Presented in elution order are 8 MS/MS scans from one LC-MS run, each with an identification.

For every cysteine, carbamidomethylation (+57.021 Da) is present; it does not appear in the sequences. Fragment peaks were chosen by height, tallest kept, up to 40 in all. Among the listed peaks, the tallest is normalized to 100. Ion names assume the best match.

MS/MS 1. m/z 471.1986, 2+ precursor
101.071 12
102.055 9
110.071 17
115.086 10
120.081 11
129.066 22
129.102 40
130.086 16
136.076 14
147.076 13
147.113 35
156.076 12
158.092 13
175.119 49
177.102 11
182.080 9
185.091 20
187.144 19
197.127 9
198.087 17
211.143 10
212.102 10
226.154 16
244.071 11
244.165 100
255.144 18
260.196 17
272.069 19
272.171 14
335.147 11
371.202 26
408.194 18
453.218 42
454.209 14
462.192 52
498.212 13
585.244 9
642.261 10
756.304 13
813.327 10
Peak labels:
175.119  y1 +R
335.147  y2 +C
498.212  y3 +Y
585.244  y4 +S
642.261  y5 +G
756.304  y7 +GG
813.327  y8 +G
101.071  a1
158.092  a2
462.192  parent-H2O 2+
136.076  immonium Y
Possible identities:
1) QGGGGSYCR: 0.99
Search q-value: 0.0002; Measured neutral mass: 940.383 Da; Order taken from the database: none

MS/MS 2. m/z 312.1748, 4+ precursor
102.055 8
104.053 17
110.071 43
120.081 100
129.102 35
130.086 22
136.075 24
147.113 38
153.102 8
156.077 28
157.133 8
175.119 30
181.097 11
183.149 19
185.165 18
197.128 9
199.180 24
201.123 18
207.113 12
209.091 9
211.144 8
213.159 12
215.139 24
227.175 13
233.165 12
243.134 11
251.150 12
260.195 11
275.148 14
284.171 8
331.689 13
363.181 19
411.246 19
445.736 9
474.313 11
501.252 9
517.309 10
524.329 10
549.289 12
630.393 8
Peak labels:
147.113  y1 +K
284.171  y2 +H
549.289  y4 +HQ
275.148  y4 2+
331.689  y5 2+ +L
445.736  y7 2+ +PM
227.175  b2 +LL
129.102  y1-H2O
130.086  y1-NH3
501.252  y8-H2O 2+
199.180  a2
102.055  immonium E
104.053  immonium M
110.071  immonium H
Possible identities:
1) LLEPMLHQHK: 0.99
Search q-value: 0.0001; Measured neutral mass: 1244.670 Da; Order taken from the database: P4-M5, H7-Q8

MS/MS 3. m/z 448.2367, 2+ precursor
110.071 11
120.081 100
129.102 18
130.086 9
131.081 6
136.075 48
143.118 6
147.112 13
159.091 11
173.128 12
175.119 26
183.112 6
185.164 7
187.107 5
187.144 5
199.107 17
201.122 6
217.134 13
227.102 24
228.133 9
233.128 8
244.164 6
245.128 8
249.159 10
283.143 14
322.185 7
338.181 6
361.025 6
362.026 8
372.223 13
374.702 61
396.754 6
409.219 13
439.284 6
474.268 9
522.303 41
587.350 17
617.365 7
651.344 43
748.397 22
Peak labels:
175.119  y1 +R
338.181  y2 +Y
409.219  y3 +A
522.303  y4 +L
651.344  y5 +E
748.397  y6 +P
374.702  y6 2+
245.128  b2 +FP
217.134  a2
199.107  internal PE-CO
227.102  internal PE
120.081  immonium F
136.075  immonium Y
Possible identities:
1) FPELAYR: 0.99
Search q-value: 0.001; Measured neutral mass: 894.459 Da; Order taken from the database: none

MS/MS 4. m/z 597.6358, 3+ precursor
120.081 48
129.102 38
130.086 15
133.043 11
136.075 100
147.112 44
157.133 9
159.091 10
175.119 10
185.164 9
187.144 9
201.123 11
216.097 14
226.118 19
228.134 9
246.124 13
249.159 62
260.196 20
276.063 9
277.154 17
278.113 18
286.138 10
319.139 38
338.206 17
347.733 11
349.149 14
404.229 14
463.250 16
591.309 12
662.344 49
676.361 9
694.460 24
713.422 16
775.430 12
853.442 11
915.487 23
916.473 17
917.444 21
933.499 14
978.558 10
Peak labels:
147.112  y1 +K
463.250  y5
591.309  y6 +Q
662.344  y7 +A
775.430  y8 +I
933.499  y10 +GT
129.102  y1-H2O
130.086  y1-NH3
201.123  y2-NH3
915.487  y10-H2O
916.473  y10-NH3
133.043  immonium C(cam)
Possible identities:
1) QELVDCLGTIAQSGTAK: 0.90
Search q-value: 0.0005; Measured neutral mass: 1789.886 Da; Order taken from the database: Q1-L7, G8-T9, S13-A16

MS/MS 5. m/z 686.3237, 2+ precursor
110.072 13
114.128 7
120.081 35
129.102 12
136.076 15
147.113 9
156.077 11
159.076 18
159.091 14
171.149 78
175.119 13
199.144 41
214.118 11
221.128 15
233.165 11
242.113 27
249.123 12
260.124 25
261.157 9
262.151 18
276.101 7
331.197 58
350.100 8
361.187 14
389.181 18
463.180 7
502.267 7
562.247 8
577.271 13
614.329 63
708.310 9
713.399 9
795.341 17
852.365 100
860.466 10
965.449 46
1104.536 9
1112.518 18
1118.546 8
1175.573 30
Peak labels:
175.119  y1 +R
262.151  y2 +S
577.271  y4 +WE
708.310  y5 +M
795.341  y6 +S
852.365  y7 +G
965.449  y8 +L
1112.518  y9 +F
159.076  b2 +TG
260.124  b3 +T
242.113  b3-H2O
389.181  b4-H2O
502.267  b5-H2O
221.128  internal TF-CO
233.165  internal FL-CO
249.123  internal TF
261.157  internal FL
276.101  internal GSM
120.081  immonium F
159.091  immonium W
Possible identities:
1) TGTFLGSMWESR: 0.99
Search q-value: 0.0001; Measured neutral mass: 1370.633 Da; Order taken from the database: T1-G2, W9-E10

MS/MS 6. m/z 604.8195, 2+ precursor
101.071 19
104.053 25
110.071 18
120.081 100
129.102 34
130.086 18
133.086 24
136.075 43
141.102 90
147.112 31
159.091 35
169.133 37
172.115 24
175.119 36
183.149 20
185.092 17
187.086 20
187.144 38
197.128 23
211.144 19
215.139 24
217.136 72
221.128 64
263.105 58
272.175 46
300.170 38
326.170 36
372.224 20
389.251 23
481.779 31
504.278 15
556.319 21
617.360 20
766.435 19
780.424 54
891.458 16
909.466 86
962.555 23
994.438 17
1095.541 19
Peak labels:
175.119  y1 +R
389.251  y3 +LT
504.278  y4 +D
617.360  y5 +L
780.424  y6 +Y
909.466  y7 +E
1095.541  y8 +W
300.170  b2 +IW
372.224  y3-NH3
891.458  y7-H2O
272.175  a2
136.075  immonium Y
159.091  immonium W
Possible identities:
1) IWEYLDLTR: 0.99
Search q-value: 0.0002; Measured neutral mass: 1207.624 Da; Order taken from the database: L7-T8

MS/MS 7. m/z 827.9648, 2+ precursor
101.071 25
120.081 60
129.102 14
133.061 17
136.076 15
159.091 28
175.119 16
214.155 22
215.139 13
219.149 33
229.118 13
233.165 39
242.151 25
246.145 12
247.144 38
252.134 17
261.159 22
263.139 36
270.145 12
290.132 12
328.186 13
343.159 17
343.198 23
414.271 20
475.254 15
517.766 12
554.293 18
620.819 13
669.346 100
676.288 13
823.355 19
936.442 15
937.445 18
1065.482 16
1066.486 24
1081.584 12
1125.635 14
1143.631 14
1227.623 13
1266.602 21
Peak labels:
246.145  y2 +NL
343.198  y3 +P
554.293  y5 +PN
247.144  b2 +FV
475.254  b4 +ID
229.118  y2-NH3
219.149  a2
328.186  internal VID
120.081  immonium F
Possible identities:
1) FVIDVANTLKPNPNL: 0.90
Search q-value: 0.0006; Measured neutral mass: 1653.915 Da; Order taken from the database: F1-V2, I3-D4, V5-K10, P11-N12, N14-L15
Probably mixed in: FLQSLELFEENER (2+), giving y1 175.119, b2 261.159, y5 676.288, y6 823.355, y7 936.442, y8 1065.482

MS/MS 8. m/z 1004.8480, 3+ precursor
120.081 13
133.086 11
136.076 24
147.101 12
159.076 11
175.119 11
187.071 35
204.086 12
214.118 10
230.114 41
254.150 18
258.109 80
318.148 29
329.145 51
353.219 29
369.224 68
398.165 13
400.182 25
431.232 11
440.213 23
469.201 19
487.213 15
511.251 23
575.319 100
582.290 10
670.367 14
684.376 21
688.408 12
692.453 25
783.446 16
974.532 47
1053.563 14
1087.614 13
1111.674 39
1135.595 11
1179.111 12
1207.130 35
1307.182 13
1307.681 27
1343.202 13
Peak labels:
175.119  y1 +R
369.224  y3 +PP
692.453  y6 +PIL
1111.674  y10
1053.563  y19 2+
1207.130  y22 2+ +GSY
1307.182  y24 2+ +SL
187.071  b2 +DA
258.109  b3 +A
329.145  b4 +A
400.182  b5 +A
487.213  b6 +S
469.201  b6-H2O
582.290  b7-H2O
159.076  a2
230.114  a3
214.118  internal AAA
136.076  immonium Y
1307.681  y24 2+ M+1
Possible identities:
1) DAAAASLGSYTSALYALCDPHGKPILPPR: 0.90
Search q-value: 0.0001; Measured neutral mass: 3011.522 Da; Order taken from the database: D1-A2, G8-Y10, T11-D19, P20-K23, P24-L26

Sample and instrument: The sample was prepared from Arabidopsis thaliana. The sample: material: anthers; time: flower stage 12-15; genotype: wild type; extract: anti-FLAG immunoprecipitation. Peptides were generated by digestion with trypsin. The peptide ions were fragmented by HCD; the mass spectrometer was LTQ.